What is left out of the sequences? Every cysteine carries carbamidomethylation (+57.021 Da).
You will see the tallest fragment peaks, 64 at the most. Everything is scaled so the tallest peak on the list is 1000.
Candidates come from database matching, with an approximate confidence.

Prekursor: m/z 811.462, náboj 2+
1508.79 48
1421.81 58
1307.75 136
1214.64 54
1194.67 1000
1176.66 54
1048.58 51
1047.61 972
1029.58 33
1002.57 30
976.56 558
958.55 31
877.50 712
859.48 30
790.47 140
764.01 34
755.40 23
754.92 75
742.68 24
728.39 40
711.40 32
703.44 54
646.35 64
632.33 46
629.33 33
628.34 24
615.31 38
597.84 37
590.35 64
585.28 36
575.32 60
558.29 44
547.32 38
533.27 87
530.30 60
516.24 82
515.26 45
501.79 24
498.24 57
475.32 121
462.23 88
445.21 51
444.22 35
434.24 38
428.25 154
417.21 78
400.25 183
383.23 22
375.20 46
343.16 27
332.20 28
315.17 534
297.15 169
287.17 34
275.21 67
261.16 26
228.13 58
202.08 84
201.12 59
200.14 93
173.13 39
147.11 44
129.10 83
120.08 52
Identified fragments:
147.11: y1
275.21: y2
475.32: y4
590.35: y5
703.44: y6
790.47: y7
877.50: y8
976.56: y9
1047.61: y10
1194.67: y11
597.84: y11++
1307.75: y12
711.40: y13++
754.92: y14++
201.12: b2
315.17: b3
428.25: b4
575.32: b5
646.35: b6
129.10: y1-H2O
859.48: y8-H2O
958.55: y9-H2O
1029.58: y10-H2O
1176.66: y11-H2O
297.15: b3-H2O
558.29: b5-NH3
628.34: b6-H2O
629.33: b6-NH3
728.39: b7-NH3
173.13: a2
287.17: a3
400.25: a4
547.32: a5
200.14: internal NL-CO
202.08: internal SN
228.13: internal NL
261.16: internal LF
332.20: internal LFA
375.20: internal NLF
462.23: internal SNLF
120.08: imm. F
ID: ISNLFAVSSLDSLKK (confident)
Modifications: none | Molecular formula: C73H124N18O23 | Calculated monoisotopic mass: 1620.9087 Da | Share of listed intensity explained: 86% | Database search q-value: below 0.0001 | Measured neutral mass: 1620.909 Da | Residues the ladder does not order: S12-L13

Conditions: The sample comes from Sordaria macrospora. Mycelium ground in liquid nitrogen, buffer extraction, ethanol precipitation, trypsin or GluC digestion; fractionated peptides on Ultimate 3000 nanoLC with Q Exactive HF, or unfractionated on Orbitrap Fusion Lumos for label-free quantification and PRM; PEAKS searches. Proteins were digested with trypsin.